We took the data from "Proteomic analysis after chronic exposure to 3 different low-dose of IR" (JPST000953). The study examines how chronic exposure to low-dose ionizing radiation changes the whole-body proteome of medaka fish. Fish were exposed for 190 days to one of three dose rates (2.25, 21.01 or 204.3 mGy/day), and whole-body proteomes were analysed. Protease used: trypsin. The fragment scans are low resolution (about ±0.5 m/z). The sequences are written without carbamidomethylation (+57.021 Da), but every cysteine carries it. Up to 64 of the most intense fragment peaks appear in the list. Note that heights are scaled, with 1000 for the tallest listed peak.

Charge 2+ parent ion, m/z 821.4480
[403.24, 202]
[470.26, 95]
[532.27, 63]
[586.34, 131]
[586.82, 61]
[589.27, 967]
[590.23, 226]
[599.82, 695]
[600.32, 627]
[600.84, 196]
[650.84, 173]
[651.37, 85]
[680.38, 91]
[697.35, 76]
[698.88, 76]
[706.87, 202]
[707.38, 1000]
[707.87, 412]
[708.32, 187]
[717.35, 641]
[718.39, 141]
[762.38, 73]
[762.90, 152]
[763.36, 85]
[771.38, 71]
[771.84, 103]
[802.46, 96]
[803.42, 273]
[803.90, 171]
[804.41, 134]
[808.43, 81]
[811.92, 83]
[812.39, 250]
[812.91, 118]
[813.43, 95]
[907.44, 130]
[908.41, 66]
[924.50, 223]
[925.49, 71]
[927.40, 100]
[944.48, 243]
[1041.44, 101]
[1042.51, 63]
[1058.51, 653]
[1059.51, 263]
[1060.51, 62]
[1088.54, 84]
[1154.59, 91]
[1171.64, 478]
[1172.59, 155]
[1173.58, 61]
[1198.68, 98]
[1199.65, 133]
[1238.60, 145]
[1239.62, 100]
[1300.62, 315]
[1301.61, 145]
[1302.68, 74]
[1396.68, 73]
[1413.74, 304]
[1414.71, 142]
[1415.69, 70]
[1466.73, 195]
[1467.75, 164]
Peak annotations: y3 at 403.24, y4 at 532.27, y5 at 589.27, y6 at 717.35, y8 at 944.48, y9 at 1058.51, y10 at 1171.64, y10 2+ at 586.34, y11 at 1300.62, y11 2+ at 650.84, y12 at 1413.74, y12 2+ at 707.38, y13 2+ at 771.38, b4 at 470.26, b6 at 697.35, b8 at 924.50, b11 at 1238.60, b13 at 1466.73, y10-NH3 at 1154.59, y12-NH3 at 1396.68, y13-H2O 2+ at 762.38, b6-NH3 at 680.38, b7-NH3 at 808.43, b8-NH3 at 907.44, precursor-H2O 2+ at 811.92, y5 isotope at 590.23, y6 isotope at 718.39, b8-NH3 isotope at 908.41, b8 isotope at 925.49, y9 isotope at 1059.51, y10 isotope at 1172.59, b11 isotope at 1239.62, y11 isotope at 1301.61, y12 isotope at 1414.71, b13 isotope at 1467.75
Best hit: VQLELNQVKGEIDR as its M+1 isotope
Match confidence: 0.99
Modifications: none
Theoretical neutral mass: 1639.8893 Da
Bonds covered: 11 of 13
Order not fixed by the main ion series: Q7-V8, I12-D13